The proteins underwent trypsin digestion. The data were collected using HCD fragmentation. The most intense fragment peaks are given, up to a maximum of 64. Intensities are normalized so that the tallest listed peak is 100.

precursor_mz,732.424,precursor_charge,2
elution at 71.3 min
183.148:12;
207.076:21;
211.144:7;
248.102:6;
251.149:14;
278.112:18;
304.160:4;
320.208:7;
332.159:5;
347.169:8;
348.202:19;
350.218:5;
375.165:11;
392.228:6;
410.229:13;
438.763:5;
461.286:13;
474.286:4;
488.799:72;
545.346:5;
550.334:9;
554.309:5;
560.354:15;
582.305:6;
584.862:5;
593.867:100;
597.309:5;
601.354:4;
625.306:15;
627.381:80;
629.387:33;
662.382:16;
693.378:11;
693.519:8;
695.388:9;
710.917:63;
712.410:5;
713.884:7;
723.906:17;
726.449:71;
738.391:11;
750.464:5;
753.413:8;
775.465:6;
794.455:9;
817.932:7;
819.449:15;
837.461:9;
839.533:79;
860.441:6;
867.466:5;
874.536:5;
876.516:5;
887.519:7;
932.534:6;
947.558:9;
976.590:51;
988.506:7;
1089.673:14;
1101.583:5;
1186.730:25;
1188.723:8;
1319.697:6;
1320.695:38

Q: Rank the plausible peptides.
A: [Carbamyl]-YAPLHLVPLIER (0.99)

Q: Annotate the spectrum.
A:
int PL-CO	183.148
b1	207.076
int PL	211.144
int LH	251.149
b2	278.112
y2	304.160
a3	347.169
int PLH	348.202
int HLV	350.218
b3	375.165
b7-H2O^2	410.229
int PLHL	461.286
y8^2	488.799
y9^2	545.346
int PLHLV	560.354
y10-H2O^2	584.862
y10^2	593.867
a5	597.309
b5	625.306
y5	627.381
y11^2	629.387
p-NH3^2	723.906
y6	726.449
b6	738.391
b7-H2O	819.449
b7	837.461
y7	839.533
y8	976.590
y9	1089.673
y10	1186.730

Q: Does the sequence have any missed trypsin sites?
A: There are none.

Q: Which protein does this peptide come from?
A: Cytoplasmic FMR1-interacting protein 1 (CYFIP1, Q7L576), residues 1054 to 1065; it is shared, with other genes numbering 1.